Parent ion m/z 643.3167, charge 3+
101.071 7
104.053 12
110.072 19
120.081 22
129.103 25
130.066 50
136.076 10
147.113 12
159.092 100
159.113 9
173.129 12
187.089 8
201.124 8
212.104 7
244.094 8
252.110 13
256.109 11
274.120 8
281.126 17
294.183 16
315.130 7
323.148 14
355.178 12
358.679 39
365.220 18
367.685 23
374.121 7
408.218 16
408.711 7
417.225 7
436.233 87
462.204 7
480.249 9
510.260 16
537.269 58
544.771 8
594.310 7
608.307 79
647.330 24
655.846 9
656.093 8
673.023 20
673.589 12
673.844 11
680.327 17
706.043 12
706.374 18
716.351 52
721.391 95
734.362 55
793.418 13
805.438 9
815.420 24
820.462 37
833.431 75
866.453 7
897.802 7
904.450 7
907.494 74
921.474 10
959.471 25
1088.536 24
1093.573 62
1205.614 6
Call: TVATDGYDAIQIAFDEAK
Estimated probability: 0.90
PTMs: none; Elemental formula: C85H130N20O31; Bond coverage: 5 of 17; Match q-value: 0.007; From protein: Large ribosomal subunit protein uL3 (rplC, Q72CI0); Position in protein: 42-59
Assignments: y1 = 147.113, y6 = 680.327, y7 = 793.418, y8 = 921.474, b2 = 201.124, y1-H2O = 129.103, y8-NH3 = 904.450, a2 = 173.129, imm(Q) = 101.071, imm(F) = 120.081, imm(Y) = 136.076
Probable second peptide in the scan: HNALPNSVWSVLAGDAFK [z=3] - b2 = 252.110, y2 = 294.183, b3 = 323.148, y3 = 365.220, b4 = 436.233, y4 = 480.249, y5 = 537.269, y6 = 608.307, b6 = 647.330, y7 = 721.391, b7 = 734.362, y8 = 820.462, b8 = 833.431, y9 = 907.494, y10 = 1093.573, b11 = 1205.614

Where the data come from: The study covers Nitratidesulfovibrio vulgaris str. Hildenborough and Methanococcus maripaludis S2. Conditions of this sample: material: whole cells; medium: CCMA medium, anaerobic, 37 °C; time: stationary phase. The sample was digested using trypsin. Instrument = Orbitrap Exploris 480; fragmentation = HCD.